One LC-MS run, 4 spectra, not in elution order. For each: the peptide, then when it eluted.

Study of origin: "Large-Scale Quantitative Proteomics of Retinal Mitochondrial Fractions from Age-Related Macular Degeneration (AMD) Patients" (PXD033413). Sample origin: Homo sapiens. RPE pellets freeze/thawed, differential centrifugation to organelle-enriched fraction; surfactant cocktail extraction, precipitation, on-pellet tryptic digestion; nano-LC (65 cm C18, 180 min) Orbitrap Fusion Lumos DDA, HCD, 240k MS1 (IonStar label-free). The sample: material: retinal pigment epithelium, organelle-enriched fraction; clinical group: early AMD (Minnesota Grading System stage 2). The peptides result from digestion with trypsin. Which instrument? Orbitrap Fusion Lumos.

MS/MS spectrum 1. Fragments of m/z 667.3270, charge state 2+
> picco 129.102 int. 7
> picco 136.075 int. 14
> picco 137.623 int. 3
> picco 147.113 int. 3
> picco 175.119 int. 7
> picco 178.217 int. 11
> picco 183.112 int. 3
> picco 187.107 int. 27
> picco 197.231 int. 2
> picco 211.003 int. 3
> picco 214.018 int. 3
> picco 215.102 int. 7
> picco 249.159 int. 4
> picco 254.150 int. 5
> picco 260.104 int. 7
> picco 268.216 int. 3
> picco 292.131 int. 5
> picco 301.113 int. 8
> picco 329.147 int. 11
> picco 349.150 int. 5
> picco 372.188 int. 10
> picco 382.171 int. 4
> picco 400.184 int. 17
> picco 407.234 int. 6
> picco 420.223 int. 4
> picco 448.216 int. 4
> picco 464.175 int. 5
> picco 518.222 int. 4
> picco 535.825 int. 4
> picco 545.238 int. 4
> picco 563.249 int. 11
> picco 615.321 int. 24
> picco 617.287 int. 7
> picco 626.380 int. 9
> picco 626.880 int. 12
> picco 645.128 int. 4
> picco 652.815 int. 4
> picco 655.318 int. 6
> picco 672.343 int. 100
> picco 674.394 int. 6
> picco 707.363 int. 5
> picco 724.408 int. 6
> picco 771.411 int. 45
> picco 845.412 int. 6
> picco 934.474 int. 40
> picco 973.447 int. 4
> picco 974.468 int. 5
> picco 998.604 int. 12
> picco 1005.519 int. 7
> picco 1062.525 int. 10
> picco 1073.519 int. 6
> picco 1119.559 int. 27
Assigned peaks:
Imm-Y: 136.075
y1: 175.119
a2: 187.107
b2: 215.102
internal VGP: 254.150
internal GAY: 292.131
b4: 329.147
internal GGAY: 349.150
a5: 372.188
b5-H2O: 382.171
b5: 400.184
b6-H2O: 545.238
b6: 563.249
y5: 615.321
y6-NH3: 655.318
y6: 672.343
y7: 771.411
y8: 934.474
y9: 1005.519
y10: 1062.525
y11: 1119.559
Best candidate: DVGGAYVGPTQNR (confidence 99%)
Retention time: 31.0 min

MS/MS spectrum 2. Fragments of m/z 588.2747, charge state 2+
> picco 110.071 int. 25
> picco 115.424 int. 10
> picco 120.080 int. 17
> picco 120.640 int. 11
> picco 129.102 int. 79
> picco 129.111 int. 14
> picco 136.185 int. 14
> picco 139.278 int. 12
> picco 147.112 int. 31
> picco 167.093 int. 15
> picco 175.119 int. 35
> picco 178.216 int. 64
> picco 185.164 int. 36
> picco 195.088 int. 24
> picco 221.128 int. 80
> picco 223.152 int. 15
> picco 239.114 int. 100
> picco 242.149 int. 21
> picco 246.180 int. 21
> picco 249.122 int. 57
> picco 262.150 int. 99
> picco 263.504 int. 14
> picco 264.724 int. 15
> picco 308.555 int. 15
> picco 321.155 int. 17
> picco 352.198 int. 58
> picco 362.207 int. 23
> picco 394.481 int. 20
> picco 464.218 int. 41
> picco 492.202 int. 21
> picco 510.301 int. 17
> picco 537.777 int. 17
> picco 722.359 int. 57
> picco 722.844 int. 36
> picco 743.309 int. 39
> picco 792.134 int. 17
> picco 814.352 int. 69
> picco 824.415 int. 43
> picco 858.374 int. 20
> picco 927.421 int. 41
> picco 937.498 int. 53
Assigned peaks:
Imm-H: 110.071
Imm-F: 120.080
y1: 175.119
a2: 221.128
b2: 249.122
y2: 262.150
b3: 362.207
y8^2: 464.218
y4: 492.202
y6: 743.309
y7: 814.352
y8: 927.421
Best candidate: TFLANHDDSR (confidence 99%)
Retention time: 25.0 min

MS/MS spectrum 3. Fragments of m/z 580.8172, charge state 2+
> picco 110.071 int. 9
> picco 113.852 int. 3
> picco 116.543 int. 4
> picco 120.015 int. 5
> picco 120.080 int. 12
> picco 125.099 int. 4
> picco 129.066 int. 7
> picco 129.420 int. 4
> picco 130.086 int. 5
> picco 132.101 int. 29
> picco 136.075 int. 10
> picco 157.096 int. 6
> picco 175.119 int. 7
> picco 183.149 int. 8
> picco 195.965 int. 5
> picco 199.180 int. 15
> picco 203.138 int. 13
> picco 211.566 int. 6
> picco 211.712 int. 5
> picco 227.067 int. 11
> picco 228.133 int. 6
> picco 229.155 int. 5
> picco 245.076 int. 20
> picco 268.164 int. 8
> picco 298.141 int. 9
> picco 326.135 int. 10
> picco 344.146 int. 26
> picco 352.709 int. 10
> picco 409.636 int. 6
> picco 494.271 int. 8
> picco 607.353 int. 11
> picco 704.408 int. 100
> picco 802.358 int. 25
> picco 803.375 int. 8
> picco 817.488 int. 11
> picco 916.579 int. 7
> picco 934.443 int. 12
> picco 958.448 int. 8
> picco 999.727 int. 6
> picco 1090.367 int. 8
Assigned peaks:
Imm-F: 120.080
y1: 175.119
b2-H2O: 227.067
b2: 245.076
b3-H2O: 326.135
b3: 344.146
y6^2: 352.709
y4: 494.271
y5: 607.353
y6: 704.408
y7: 817.488
Best candidate: EDVLPLAFTR (confidence 99%)
Retention time: 101.8 min

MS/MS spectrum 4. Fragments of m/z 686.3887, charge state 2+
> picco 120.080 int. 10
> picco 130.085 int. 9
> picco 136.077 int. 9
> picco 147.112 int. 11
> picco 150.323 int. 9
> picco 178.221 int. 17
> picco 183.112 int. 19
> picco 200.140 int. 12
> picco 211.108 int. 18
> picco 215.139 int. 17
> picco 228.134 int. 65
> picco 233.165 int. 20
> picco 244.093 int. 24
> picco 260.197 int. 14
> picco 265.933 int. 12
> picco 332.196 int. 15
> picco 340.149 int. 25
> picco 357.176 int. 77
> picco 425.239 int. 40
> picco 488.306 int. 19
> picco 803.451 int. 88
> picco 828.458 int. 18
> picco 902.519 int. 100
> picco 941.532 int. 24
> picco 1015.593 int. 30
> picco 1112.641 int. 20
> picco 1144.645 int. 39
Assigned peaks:
y1-NH3: 130.085
y1: 147.112
a2: 200.140
b2-NH3: 211.108
b2: 228.134
internal NE: 244.093
y2: 260.197
b3-NH3: 340.149
b3: 357.176
y4: 488.306
y7: 803.451
y8: 902.519
y9: 1015.593
y10: 1144.645
Best candidate: LNELVSVEDLLK (confidence 99%)
Retention time: 129.1 min